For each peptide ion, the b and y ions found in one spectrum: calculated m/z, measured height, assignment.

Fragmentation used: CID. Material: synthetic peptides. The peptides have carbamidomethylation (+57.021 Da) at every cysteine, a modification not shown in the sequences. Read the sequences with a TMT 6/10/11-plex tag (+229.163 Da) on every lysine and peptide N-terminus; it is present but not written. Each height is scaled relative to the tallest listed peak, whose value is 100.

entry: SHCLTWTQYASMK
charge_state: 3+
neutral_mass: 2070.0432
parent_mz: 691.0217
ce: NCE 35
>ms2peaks
{227.634, 1} (b2^2+)
{307.650, 1} (b3^2+)
{317.202, 1} (b1)
{364.192, 2} (b4^2+)
{376.276, 49} (y1)
{414.728, 5} (y5^2+)
{454.261, 6} (b2)
{478.757, 2} (y6^2+)
{507.316, 39} (y2)
{529.281, 3} (y7^2+)
{558.279, 11} (b7^2+)
{594.348, 71} (y3)
{614.292, 10} (b3)
{622.308, 72} (b8^2+)
{665.385, 62} (y4)
{672.845, 29} (y9^2+)
{703.840, 73} (b9^2+)
{727.376, 7} (b4)
{729.387, 5} (y10^2+)
{739.358, 100} (b10^2+)
{782.874, 42} (b11^2+)
{809.402, 1} (y11^2+)
{828.449, 51} (y5)
{848.395, 14} (b12^2+)
{956.507, 14} (y6)
{1014.503, 10} (b6)
{1057.555, 5} (y7)
{1115.551, 5} (b7)
{1243.634, 37} (y8)

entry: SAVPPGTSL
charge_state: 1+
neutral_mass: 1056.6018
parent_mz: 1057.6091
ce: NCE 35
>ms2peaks
{317.202, 3} (b1)
{388.239, 12} (b2)
{474.256, 5} (y5)
{487.308, 49} (b3)
{571.309, 100} (y6)
{584.361, 3} (b4)
{670.377, 3} (y7)
{738.435, 2} (b6)
{839.482, 8} (b7)
{926.514, 7} (b8)

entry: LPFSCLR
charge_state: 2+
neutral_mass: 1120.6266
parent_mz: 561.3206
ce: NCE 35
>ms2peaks
{343.254, 4} (b1)
{535.266, 5} (y4)
{587.375, 22} (b3)
{674.407, 16} (b4)
{682.334, 8} (y5)
{779.387, 100} (y6)
{834.438, 32} (b5)
{947.522, 20} (b6)

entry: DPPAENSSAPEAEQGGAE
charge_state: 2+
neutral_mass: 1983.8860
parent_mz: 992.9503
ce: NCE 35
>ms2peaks
{345.197, 5} (b1)
{461.199, 2} (y5)
{590.242, 2} (y6)
{610.340, 2} (b4)
{661.279, 3} (y7)
{739.382, 3} (b5)
{853.425, 4} (b6)
{887.374, 82} (y9)
{940.457, 4} (b7)
{958.411, 8} (y10)
{1027.489, 9} (b8)
{1045.443, 3} (y11)
{1098.526, 100} (b9)
{1132.475, 2} (y12)
{1246.518, 2} (y13)
{1324.622, 4} (b11)
{1375.561, 1} (y14)
{1395.659, 4} (b12)
{1524.702, 4} (b13)
{1640.703, 6} (y17)
{1652.760, 2} (b14)

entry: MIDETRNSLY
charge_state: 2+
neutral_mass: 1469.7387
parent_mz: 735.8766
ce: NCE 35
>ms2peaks
{295.165, 1} (y2)
{361.211, 17} (b1)
{474.295, 12} (b2)
{488.260, 9} (b6^2+)
{545.282, 10} (b7^2+)
{555.775, 1} (y9^2+)
{588.798, 21} (b8^2+)
{589.322, 100} (b3)
{645.340, 46} (b9^2+)
{652.341, 3} (y5)
{718.364, 59} (b4)
{753.389, 66} (y6)
{819.412, 7} (b5)
{882.432, 74} (y7)
{975.513, 2} (b6)
{997.458, 15} (y8)
{1110.543, 21} (y9)

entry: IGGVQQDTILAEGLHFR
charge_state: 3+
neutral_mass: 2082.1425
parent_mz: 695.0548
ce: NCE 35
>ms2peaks
{230.127, 5} (y3^2+)
{315.180, 5} (y5^2+)
{322.187, 19} (y2)
{343.254, 16} (b1)
{379.701, 3} (y6^2+)
{400.276, 3} (b2)
{415.219, 11} (y7^2+)
{457.297, 10} (b3)
{459.246, 32} (y3)
{471.761, 18} (y8^2+)
{528.303, 12} (y9^2+)
{556.366, 37} (b4)
{572.330, 20} (y4)
{578.827, 8} (y10^2+)
{629.352, 69} (y5)
{636.341, 4} (y11^2+)
{684.424, 36} (b5)
{700.370, 2} (y12^2+)
{758.394, 61} (y6)
{764.399, 1} (y13^2+)
{812.483, 19} (b6)
{813.934, 6} (y14^2+)
{829.432, 100} (y7)
{870.955, 5} (y16^2+)
{881.488, 38} (b15^2+)
{927.510, 17} (b7)
{942.516, 88} (y8)
{955.023, 21} (b16^2+)
{1028.557, 31} (b8)
{1055.600, 16} (y9)
{1141.641, 28} (b9)
{1156.647, 6} (y10)
{1254.725, 9} (b10)
{1271.674, 5} (y11)
{1325.763, 3} (b11)
{1399.733, 1} (y12)
{1454.805, 2} (b12)
{1624.911, 3} (b14)

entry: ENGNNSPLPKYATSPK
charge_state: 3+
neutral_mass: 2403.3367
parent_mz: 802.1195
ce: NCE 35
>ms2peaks
{331.208, 2} (y4^2+)
{359.213, 6} (b1)
{376.276, 9} (y1)
{473.328, 28} (y2)
{530.277, 3} (b3)
{560.361, 15} (y3)
{626.887, 2} (y7^2+)
{644.320, 6} (b4)
{661.408, 15} (y4)
{675.413, 100} (y8^2+)
{731.955, 3} (y9^2+)
{732.445, 17} (y5)
{755.425, 19} (b10^2+)
{758.363, 13} (b5)
{780.482, 38} (y10^2+)
{823.998, 11} (y11^2+)
{836.957, 20} (b11^2+)
{845.395, 14} (b6)
{872.475, 20} (b12^2+)
{881.019, 4} (y12^2+)
{895.509, 33} (y6)
{922.999, 12} (b13^2+)
{938.041, 4} (y13^2+)
{942.448, 2} (b7)
{966.551, 20} (y14^2+)
{1015.041, 4} (b15^2+)
{1023.573, 14} (y15^2+)
{1055.532, 30} (b8)
{1152.585, 1} (b9)
{1252.767, 2} (y7)
{1349.819, 8} (y8)
{1559.956, 2} (y10)

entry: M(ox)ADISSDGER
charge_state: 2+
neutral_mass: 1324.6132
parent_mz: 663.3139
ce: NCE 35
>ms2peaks
{361.183, 100} (y3)
{377.206, 4} (b1)
{448.243, 1} (b2)
{476.210, 2} (y4)
{563.270, 41} (b3)
{650.274, 4} (y6)
{676.354, 5} (b4)
{763.386, 79} (b5)
{850.418, 3} (b6)
{878.385, 5} (y8)
{949.422, 12} (y9)
{965.445, 69} (b7)
{1022.466, 2} (b8)
{1151.509, 10} (b9)

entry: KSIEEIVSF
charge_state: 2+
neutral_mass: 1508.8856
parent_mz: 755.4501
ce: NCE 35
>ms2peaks
{458.797, 9} (b4^2+)
{523.318, 51} (b5^2+)
{579.860, 75} (b6^2+)
{587.428, 2} (b1)
{629.395, 100} (b7^2+)
{672.911, 41} (b8^2+)
{787.544, 1} (b3)
{916.587, 2} (b4)
{1045.629, 4} (b5)
{1158.714, 6} (b6)
{1257.782, 3} (b7)

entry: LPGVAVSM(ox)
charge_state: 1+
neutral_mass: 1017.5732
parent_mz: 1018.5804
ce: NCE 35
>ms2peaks
{343.254, 17} (b1)
{423.191, 1} (y4)
{440.307, 2} (b2)
{497.328, 8} (b3)
{596.397, 31} (b4)
{667.434, 47} (b5)
{676.333, 100} (y7)
{766.502, 82} (b6)
{853.534, 38} (b7)

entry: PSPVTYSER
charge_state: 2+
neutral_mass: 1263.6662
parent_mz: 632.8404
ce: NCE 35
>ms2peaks
{304.162, 4} (y2)
{391.194, 6} (y3)
{414.255, 46} (b2)
{426.217, 2} (y7^2+)
{511.308, 2} (b3)
{554.257, 9} (y4)
{610.376, 100} (b4)
{655.305, 11} (y5)
{711.424, 49} (b5)
{754.373, 5} (y6)
{851.426, 81} (y7)
{874.487, 42} (b6)
{938.458, 27} (y8)
{961.519, 30} (b7)
{1090.562, 92} (b8)

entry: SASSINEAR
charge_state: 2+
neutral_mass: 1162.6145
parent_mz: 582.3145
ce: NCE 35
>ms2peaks
{175.119, 11} (y1)
{245.124, 2} (y4^2+)
{246.156, 66} (y2)
{317.202, 8} (b1)
{375.199, 3} (y3)
{388.239, 9} (b2)
{388.698, 1} (y7^2+)
{475.271, 9} (b3)
{489.242, 4} (y4)
{562.303, 22} (b4)
{602.326, 3} (y5)
{675.387, 25} (b5)
{689.358, 7} (y6)
{776.390, 14} (y7)
{789.430, 25} (b6)
{847.427, 17} (y8)
{918.473, 100} (b7)
{989.510, 27} (b8)